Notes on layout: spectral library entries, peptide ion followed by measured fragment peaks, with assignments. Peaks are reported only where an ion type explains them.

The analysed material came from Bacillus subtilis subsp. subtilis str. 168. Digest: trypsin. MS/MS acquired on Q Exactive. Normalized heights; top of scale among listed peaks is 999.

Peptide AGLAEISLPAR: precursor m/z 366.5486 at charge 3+
```text
    pic 129.067 / 42 (b2+)
    pic 141.103 / 42 (int PA-CO)
    pic 143.119 / 65 (int GL-CO)
    pic 158.092 / 37 (y1-NH3+)
    pic 169.097 / 41 (int PA)
    pic 171.113 / 53 (int GL)
    pic 172.109 / 98 (y3++)
    pic 173.092 / 54 (int AE-CO)
    pic 173.129 / 102 (int IS-CO)
    pic 175.119 / 422 (y1+)
    pic 201.088 / 134 (int AE)
    pic 201.124 / 42 (int IS)
    pic 242.150 / 160 (b3+)
    pic 246.156 / 107 (y2+)
    pic 313.186 / 38 (b4+)
    pic 326.181 / 102 (y3-NH3+)
    pic 343.209 / 999 (y3+)
    pic 414.236 / 57 (a5+)
    pic 442.230 / 77 (b5+)
    pic 456.292 / 123 (y4+)
    pic 543.325 / 217 (y5+)
```
Probability: 0.99

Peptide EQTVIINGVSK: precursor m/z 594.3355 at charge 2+
```text
    pic 102.056 / 287 (a1+)
    pic 129.102 / 497 (y1-H2O+)
    pic 234.144 / 345 (y2+)
    pic 240.097 / 639 (b2-H2O+)
    pic 241.082 / 114 (b2-NH3+)
    pic 258.108 / 256 (b2+)
    pic 341.145 / 624 (b3-H2O+)
    pic 390.235 / 190 (y4+)
    pic 440.214 / 281 (b4-H2O+)
    pic 504.277 / 297 (y5+)
    pic 617.362 / 797 (y6+)
    pic 730.445 / 999 (y7+)
    pic 829.515 / 220 (y8+)
    pic 930.563 / 395 (y9+)
```
Probability: 0.99

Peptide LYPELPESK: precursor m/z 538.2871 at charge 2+
```text
    pic 129.103 / 118 (y1-H2O+)
    pic 130.086 / 48 (y1-NH3+)
    pic 136.076 / 803 (immonium Y)
    pic 147.114 / 66 (y1+)
    pic 199.108 / 169 (int PE-CO)
    pic 216.135 / 49 (y2-H2O+)
    pic 227.103 / 400 (int PE)
    pic 234.145 / 310 (y2+)
    pic 249.160 / 532 (a2+)
    pic 277.156 / 50 (b2+)
    pic 314.135 / 46 (int PES)
    pic 340.187 / 185 (int PEL)
    pic 363.188 / 22 (y3+)
    pic 442.230 / 56 (y4-H2O+)
    pic 460.241 / 651 (y4+)
    pic 555.312 / 30 (y5-H2O+)
    pic 566.281 / 53 (int PELPE)
    pic 573.324 / 240 (y5+)
    pic 653.313 / 20 (int PELPES)
    pic 702.362 / 118 (y6+)
    pic 799.421 / 999 (y7+)
```
Probability: 0.99

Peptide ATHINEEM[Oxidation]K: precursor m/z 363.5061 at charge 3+
```text
    pic 102.056 / 106 (immonium E)
    pic 110.072 / 684 (immonium H)
    pic 129.102 / 999 (y1-H2O+)
    pic 130.087 / 203 (y1-NH3+)
    pic 147.113 / 275 (y1+)
    pic 230.150 / 96 (y2-CH4SO+)
    pic 292.140 / 87 (b3-H2O+)
    pic 294.148 / 119 (y2+)
    pic 310.152 / 208 (b3+)
    pic 423.236 / 55 (b4+)
    pic 458.712 / 60 (y7++)
    pic 602.278 / 87 (y5-CH4SO+)
    pic 715.361 / 70 (y6-CH4SO+)
```
Probability: 0.99

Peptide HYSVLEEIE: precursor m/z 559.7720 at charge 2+
```text
    pic 102.056 / 569 (immonium E)
    pic 110.072 / 280 (immonium H)
    pic 130.050 / 355 (y1-H2O+)
    pic 136.076 / 168 (immonium Y)
    pic 148.061 / 999 (y1+)
    pic 241.081 / 98 (int EE-H2O)
    pic 243.134 / 115 (y2-H2O+)
    pic 259.092 / 138 (int EE)
    pic 261.145 / 368 (y2+)
    pic 273.132 / 183 (a2+)
    pic 301.130 / 542 (b2+)
    pic 370.151 / 49 (b3-H2O+)
    pic 372.176 / 84 (y3-H2O+)
    pic 388.162 / 116 (b3+)
    pic 469.218 / 198 (b4-H2O+)
    pic 487.230 / 306 (b4+)
    pic 572.317 / 72 (a5+)
    pic 600.316 / 387 (b5+)
    pic 711.348 / 77 (b6-H2O+)
    pic 729.357 / 476 (b6+)
    pic 830.405 / 122 (a7+)
    pic 840.387 / 124 (b7-H2O+)
    pic 858.401 / 847 (b7+)
```
Probability: 0.99